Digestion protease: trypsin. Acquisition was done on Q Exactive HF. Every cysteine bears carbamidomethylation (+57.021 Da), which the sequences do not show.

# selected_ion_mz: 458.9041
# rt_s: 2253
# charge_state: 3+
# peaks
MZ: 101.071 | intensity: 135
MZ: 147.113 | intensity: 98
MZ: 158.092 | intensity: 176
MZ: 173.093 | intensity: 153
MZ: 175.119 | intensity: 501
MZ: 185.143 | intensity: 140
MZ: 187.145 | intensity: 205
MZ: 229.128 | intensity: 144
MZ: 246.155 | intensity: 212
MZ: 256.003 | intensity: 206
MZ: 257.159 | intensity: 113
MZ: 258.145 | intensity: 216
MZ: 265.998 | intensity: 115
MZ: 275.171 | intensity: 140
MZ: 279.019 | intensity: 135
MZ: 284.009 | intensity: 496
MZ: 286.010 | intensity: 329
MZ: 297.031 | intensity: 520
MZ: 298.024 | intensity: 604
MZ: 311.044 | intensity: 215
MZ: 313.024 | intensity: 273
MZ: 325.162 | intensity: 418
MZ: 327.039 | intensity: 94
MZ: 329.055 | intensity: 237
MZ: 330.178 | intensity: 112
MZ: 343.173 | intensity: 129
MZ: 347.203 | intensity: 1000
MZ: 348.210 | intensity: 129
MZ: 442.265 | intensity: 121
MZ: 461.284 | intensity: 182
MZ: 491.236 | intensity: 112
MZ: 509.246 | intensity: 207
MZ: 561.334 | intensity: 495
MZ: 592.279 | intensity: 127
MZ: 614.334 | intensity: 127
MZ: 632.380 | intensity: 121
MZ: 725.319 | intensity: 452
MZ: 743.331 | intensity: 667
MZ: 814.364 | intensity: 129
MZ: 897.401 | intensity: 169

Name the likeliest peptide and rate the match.
EGRPSTDATLTAR (prob. 99%)

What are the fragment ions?
175.12 y1 | 246.16 y2 | 347.20 y3 | 561.33 y5 | 632.38 y6 | 343.17 b3 | 743.33 b7 | 814.36 b8 | 158.09 y1-NH3 | 229.13 y2-NH3 | 330.18 y3-NH3 | 614.33 y12-H2O^2+ | 325.16 b3-H2O | 509.25 b5-H2O | 725.32 b7-H2O | 897.40 b9-H2O | 592.28 b12-NH3^2+ | 173.09 internal-AT

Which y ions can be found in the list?
y1, y2, y3, y5 and y6.